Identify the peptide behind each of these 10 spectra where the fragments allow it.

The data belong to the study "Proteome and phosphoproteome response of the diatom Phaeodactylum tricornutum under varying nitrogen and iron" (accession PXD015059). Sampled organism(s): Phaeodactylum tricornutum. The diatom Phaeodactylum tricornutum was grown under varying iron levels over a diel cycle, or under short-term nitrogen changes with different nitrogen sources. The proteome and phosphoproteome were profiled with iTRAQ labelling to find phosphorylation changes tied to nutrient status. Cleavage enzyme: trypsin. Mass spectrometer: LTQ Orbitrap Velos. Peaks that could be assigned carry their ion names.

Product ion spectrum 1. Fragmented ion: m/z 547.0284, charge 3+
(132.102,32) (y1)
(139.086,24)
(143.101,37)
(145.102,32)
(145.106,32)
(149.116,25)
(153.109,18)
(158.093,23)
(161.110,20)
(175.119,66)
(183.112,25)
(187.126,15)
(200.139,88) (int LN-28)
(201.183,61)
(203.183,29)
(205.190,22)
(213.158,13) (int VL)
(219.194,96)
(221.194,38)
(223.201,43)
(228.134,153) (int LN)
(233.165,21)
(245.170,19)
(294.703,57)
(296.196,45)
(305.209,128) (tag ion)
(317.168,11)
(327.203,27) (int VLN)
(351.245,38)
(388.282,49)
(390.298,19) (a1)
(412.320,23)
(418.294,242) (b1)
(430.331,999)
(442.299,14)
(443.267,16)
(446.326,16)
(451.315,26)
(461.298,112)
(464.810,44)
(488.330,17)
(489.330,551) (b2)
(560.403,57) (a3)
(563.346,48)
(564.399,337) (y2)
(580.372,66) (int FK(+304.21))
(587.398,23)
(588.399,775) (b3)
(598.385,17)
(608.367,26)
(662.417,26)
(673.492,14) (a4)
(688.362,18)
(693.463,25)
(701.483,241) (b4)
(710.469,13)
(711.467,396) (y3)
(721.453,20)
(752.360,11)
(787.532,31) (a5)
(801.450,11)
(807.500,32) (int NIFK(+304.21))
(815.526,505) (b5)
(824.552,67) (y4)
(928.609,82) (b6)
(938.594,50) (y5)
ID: (+304.21)-LAVLNIFK(+304.21)L
ID confidence: 0.99
From protein: HD domain-containing protein (PHATRDRAFT_49238, B7G9Y1)

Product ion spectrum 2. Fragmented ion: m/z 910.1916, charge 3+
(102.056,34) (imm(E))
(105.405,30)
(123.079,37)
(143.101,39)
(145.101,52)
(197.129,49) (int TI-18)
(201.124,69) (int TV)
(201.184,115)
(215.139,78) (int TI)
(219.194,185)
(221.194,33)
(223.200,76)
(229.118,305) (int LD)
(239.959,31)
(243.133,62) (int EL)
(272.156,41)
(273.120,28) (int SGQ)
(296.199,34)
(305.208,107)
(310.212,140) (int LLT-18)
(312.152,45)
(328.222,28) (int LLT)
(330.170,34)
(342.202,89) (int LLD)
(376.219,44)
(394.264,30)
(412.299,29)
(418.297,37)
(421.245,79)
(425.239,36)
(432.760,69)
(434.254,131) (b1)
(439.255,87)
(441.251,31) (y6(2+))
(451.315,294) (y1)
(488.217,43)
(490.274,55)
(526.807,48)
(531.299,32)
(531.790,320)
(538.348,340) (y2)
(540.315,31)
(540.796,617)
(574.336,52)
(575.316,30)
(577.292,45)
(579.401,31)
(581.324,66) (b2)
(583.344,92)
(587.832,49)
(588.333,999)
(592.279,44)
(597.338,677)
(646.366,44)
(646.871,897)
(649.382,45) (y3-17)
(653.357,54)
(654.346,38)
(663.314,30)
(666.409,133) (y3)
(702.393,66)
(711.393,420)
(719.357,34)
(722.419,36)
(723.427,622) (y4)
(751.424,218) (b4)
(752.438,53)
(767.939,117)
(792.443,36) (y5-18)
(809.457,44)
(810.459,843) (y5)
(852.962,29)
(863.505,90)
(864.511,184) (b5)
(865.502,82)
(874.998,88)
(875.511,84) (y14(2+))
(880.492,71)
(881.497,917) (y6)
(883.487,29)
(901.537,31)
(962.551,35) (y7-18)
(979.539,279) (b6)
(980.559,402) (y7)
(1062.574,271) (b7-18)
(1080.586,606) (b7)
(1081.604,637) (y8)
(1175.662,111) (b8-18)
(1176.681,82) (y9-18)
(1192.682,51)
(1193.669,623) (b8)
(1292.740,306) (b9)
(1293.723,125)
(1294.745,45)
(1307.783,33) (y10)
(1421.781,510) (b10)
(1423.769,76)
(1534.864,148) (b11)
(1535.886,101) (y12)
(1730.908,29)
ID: (+304.21)-EFGLLDTIVELLTVASGQSK(+304.21)
ID confidence: 0.99
From protein: Uncharacterized protein (PHATRDRAFT_42505, B7FRI6)

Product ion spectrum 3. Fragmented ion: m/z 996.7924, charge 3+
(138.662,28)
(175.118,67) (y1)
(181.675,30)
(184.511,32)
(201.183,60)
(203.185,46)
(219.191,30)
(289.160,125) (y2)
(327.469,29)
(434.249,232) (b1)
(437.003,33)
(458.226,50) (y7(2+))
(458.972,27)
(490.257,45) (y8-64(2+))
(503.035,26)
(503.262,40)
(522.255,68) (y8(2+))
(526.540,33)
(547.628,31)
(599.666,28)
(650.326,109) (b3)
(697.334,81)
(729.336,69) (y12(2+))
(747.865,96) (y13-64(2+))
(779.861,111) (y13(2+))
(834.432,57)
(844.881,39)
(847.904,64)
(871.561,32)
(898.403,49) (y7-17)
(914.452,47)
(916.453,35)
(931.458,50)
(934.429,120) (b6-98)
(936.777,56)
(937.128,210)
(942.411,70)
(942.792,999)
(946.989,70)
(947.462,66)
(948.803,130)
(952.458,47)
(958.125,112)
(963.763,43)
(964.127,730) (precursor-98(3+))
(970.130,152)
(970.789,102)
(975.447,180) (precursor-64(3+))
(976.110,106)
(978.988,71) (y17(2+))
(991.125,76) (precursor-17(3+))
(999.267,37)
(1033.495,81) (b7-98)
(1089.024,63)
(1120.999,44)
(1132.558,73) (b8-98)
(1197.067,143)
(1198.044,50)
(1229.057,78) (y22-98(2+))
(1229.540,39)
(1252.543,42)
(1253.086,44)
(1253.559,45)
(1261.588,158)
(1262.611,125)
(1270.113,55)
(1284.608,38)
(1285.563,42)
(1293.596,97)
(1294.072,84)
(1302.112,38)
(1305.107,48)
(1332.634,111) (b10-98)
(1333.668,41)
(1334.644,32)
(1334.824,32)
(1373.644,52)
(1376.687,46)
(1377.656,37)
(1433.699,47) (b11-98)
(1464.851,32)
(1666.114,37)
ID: (+304.21)-ESESQS(+79.97)VVAETPSTEQPPRM(+15.99)ENR
ID confidence: 0.50
Lower-ranked matches: (+304.21)-ESES(+79.97)QSVVAETPSTEQPPRM(+15.99)ENR (0.45)
Localization is not certain.
From protein: Palmitoyltransferase (PHATR_46802, B5Y3U3)

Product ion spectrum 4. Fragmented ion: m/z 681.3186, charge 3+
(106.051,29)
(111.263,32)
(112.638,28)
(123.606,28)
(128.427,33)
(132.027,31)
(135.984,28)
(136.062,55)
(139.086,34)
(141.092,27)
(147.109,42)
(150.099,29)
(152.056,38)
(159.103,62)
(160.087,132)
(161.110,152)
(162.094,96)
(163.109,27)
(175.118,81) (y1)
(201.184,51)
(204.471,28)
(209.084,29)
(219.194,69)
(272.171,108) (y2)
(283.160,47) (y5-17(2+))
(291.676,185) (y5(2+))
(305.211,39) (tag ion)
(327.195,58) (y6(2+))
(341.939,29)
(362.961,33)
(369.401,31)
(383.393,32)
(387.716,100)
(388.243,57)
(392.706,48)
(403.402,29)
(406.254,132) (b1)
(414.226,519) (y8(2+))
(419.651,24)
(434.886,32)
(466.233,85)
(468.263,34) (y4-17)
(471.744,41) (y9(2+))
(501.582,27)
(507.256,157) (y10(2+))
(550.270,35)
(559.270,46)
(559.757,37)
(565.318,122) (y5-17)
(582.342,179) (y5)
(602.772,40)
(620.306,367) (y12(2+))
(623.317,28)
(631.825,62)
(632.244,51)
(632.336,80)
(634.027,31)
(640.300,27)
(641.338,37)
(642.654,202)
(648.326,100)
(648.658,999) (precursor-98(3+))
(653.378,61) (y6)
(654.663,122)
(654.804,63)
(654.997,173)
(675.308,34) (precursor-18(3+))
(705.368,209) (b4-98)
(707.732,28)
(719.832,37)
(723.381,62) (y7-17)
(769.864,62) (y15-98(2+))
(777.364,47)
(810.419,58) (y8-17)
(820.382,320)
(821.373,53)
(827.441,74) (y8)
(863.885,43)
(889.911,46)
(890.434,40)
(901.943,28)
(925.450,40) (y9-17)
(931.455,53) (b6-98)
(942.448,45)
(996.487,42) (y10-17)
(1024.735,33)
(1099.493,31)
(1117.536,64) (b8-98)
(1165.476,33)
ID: (+304.21)-TTES(+79.97)PEADSSAPGRPR
ID confidence: 0.95
From protein: Uncharacterized protein (PTTT1_LOCUS19209, A0A8J9TBD9)

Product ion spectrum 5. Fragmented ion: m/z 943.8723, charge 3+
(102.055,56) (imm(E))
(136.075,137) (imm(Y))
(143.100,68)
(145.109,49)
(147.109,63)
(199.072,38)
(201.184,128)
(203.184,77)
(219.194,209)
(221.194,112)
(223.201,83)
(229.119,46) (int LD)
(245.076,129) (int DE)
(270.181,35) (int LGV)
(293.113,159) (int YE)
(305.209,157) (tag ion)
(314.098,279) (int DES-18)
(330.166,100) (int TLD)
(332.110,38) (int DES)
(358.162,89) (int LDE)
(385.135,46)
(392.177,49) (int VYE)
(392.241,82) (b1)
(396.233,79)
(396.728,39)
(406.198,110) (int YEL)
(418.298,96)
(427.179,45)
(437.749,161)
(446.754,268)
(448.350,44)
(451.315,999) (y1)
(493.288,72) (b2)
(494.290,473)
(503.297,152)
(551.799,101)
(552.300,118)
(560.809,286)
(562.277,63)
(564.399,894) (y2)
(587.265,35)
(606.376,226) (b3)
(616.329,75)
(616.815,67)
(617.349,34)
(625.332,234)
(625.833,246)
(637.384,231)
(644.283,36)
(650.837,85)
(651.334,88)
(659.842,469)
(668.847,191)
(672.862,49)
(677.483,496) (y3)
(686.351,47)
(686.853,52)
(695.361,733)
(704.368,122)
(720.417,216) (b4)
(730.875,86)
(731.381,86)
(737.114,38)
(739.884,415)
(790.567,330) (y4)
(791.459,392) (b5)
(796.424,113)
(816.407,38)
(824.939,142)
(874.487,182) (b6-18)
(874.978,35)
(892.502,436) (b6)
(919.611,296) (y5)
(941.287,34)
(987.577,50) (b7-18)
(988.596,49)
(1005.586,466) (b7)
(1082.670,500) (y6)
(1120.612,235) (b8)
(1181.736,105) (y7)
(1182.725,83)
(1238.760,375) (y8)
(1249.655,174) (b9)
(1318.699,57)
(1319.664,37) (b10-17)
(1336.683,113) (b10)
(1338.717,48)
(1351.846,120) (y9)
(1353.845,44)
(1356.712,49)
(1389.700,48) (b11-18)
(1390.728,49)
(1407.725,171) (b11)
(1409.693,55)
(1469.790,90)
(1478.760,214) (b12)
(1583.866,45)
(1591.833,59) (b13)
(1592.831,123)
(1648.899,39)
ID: (+304.21)-STLNATLDESAALGVYELLLK(+304.21)
ID confidence: 0.99
From protein: Dihydrolipoamide acetyltransferase component of pyruvate dehydrogenase complex (DHLTA_1, B7FP61)

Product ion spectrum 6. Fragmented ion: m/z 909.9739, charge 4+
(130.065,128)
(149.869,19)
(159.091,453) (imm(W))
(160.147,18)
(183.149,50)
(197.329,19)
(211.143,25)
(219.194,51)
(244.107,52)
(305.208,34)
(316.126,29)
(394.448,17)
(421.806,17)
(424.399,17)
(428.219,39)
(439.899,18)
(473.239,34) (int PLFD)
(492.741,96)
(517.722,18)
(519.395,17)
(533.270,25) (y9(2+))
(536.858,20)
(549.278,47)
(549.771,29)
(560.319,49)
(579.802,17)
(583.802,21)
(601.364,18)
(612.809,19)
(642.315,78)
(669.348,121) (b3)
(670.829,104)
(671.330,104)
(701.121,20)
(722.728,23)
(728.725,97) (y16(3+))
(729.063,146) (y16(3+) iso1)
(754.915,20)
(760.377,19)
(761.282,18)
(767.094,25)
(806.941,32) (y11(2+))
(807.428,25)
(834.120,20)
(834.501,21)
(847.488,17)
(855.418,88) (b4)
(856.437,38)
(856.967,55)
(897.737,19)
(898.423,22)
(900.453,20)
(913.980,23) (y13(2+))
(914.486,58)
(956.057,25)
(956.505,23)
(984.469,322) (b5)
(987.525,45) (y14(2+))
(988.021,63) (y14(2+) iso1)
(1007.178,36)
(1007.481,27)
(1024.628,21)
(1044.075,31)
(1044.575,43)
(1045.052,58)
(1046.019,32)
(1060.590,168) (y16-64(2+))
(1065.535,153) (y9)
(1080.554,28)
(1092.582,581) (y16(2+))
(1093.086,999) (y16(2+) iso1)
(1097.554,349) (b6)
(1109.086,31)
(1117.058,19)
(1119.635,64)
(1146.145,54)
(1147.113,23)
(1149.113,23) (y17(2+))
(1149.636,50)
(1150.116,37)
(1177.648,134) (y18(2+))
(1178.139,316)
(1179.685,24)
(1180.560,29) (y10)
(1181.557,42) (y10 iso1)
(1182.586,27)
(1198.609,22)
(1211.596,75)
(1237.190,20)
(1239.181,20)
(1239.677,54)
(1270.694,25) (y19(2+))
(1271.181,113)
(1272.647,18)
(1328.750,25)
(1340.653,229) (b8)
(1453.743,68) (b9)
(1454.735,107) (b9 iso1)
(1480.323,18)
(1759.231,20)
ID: (+304.21)-NSYWELWGLPLFDVK(+304.21)DPASVM(+15.99)FELR
ID confidence: 0.99
From protein: Multifunctional fusion protein (rbcS, A0T0E2)

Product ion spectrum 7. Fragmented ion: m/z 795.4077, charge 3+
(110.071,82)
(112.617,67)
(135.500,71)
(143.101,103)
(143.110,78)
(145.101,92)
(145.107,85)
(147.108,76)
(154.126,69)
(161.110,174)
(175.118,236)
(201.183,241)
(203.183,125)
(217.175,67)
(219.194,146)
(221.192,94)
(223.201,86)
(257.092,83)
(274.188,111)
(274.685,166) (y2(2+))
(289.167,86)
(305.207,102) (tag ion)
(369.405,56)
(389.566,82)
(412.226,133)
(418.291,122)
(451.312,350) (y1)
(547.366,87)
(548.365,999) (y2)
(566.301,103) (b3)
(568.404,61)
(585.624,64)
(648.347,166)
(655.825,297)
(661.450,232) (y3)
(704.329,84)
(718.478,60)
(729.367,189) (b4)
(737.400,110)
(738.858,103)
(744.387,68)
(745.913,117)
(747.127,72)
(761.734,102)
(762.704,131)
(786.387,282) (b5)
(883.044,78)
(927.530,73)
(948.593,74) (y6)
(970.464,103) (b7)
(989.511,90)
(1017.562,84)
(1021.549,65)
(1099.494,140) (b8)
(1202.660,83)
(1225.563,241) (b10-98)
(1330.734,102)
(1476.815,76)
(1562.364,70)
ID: (+304.21)-SSSYGPSEGS(+79.97)ISSILPK(+304.21)
ID confidence: 0.90
From protein: Uncharacterized protein (PTTT1_LOCUS3186, A0A8J9TDB9)

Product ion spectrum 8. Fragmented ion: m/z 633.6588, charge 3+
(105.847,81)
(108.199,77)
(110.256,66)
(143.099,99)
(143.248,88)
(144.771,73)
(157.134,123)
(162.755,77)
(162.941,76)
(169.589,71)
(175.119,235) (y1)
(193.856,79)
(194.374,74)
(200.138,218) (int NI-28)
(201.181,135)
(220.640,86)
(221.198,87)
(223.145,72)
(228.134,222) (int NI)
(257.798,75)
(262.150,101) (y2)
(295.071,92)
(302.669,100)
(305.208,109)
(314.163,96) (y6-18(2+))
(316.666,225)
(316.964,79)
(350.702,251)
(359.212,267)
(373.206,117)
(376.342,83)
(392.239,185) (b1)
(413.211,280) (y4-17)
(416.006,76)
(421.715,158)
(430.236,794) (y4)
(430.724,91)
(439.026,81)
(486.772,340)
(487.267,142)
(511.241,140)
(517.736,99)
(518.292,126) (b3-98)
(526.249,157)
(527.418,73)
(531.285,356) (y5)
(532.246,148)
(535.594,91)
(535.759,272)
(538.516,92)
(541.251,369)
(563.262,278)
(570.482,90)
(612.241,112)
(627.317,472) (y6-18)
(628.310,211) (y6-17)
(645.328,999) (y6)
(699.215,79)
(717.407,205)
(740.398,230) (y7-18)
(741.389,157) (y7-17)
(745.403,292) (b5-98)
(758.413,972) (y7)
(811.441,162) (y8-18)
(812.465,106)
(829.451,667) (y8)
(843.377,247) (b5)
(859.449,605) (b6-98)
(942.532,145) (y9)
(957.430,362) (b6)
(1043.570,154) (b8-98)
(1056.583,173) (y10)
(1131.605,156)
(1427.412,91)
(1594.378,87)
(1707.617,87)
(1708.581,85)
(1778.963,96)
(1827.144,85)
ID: (+304.21)-SGS(+79.97)NINLAINTPASR
ID confidence: 0.95
Lower-ranked matches: (+304.21)-S(+79.97)GSNINLAINTPASR (0.05)
Localization is not certain.
From protein: Phosphoribosyltransferase domain-containing protein (PTTT1_LOCUS8408, A0A8J9S089)

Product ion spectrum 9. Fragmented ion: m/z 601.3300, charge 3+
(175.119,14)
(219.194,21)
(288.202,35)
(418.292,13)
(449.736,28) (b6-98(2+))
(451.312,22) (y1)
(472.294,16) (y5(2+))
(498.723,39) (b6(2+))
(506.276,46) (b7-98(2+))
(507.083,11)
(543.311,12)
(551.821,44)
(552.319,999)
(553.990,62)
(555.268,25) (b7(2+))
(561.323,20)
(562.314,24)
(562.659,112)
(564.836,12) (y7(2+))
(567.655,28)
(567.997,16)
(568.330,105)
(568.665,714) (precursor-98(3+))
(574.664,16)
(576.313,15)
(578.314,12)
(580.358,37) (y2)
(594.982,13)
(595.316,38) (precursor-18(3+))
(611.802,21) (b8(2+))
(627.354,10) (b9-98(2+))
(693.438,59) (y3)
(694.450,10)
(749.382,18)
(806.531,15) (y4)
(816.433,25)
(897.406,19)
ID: (+304.21)-TTS(+79.97)GQHLLEK(+304.21)
ID confidence: 0.45
Lower-ranked matches: (+304.21)-TT(+79.97)SGQHLLEK(+304.21) (0.30); (+304.21)-T(+79.97)TSGQHLLEK(+304.21) (0.25)
Localization is not certain.
From protein: Fe2OG dioxygenase domain-containing protein (PTTT1_LOCUS5995, A0A8J9RZE9)

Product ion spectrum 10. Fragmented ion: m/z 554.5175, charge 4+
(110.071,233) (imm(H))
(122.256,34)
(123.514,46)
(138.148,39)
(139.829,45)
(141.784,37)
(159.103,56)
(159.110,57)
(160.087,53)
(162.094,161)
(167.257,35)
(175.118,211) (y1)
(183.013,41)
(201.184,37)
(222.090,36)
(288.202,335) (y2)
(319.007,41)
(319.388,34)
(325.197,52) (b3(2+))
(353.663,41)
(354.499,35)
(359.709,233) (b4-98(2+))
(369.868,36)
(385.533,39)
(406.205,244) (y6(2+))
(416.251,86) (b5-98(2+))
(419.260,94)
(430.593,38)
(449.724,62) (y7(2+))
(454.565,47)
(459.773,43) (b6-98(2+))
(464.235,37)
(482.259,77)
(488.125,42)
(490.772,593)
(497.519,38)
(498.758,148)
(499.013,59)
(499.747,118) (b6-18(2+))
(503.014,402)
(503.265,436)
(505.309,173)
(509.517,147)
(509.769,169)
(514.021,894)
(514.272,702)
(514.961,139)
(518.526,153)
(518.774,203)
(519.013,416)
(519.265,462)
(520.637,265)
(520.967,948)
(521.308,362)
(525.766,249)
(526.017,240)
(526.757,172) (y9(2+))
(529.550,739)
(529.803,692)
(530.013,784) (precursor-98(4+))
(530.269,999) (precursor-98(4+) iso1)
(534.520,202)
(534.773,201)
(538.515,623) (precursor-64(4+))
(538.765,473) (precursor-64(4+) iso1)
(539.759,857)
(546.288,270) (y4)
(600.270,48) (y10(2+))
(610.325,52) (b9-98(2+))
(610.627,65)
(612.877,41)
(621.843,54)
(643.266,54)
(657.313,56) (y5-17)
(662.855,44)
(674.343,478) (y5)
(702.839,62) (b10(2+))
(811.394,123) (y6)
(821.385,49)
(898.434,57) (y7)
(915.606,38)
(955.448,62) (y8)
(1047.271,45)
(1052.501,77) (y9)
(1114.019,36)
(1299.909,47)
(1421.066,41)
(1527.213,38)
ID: (+304.21)-RSTS(+79.97)LSM(+15.99)PGSHQEELR
ID confidence: 0.80
Lower-ranked matches: (+304.21)-RST(+79.97)SLSM(+15.99)PGSHQEELR (0.10); (+304.21)-RS(+79.97)TSLSM(+15.99)PGSHQEELR (0.10)
Localization is not certain.
From protein: Inositol hexakisphosphate and diphosphoinositol-pentakisphosphate kinase (PHATR_46684, B5Y3G0)